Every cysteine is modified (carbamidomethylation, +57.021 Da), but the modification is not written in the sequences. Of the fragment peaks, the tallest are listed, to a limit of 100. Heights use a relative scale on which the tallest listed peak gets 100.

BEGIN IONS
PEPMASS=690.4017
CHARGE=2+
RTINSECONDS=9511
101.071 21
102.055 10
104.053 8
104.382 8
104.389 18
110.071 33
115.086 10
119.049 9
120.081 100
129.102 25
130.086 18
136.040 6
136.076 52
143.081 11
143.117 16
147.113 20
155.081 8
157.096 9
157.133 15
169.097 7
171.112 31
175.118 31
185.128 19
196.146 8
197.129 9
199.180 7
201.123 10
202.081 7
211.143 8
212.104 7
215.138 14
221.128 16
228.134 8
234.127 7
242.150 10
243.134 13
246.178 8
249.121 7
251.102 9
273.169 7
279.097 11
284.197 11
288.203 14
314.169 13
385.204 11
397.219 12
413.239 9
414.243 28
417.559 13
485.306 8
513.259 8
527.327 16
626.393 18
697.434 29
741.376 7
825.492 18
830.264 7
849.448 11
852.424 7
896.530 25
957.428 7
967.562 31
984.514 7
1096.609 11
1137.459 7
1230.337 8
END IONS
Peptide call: VALEAAQAVLPAAR
Assignment confidence: 0.99
Modifications: none
Chemical formula: C61H106N18O18
Precursor error: -3.2 ppm
Backbone bonds with an ion: 10 of 13
From protein: Ribonuclease 3 (rnc, Q7WD32)
Interpreted peaks:
b2 171.112
y1 175.118
y10 967.562
y7 697.434
y4 414.243
y9 896.530
imm(Q) 101.071
y6 626.393
y8 825.492
a2 143.117
y5 527.327
int(ALE) 314.169
y4-17 397.219
y11 1096.609
b3 284.197
int(ALEA) 385.204
imm(E) 102.055
b4 413.239

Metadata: Source species: Bordetella bronchiseptica. Sample details: material: cells; medium: Stainer-Scholte medium. The enzyme used for digestion was trypsin. Spectra from Q Exactive.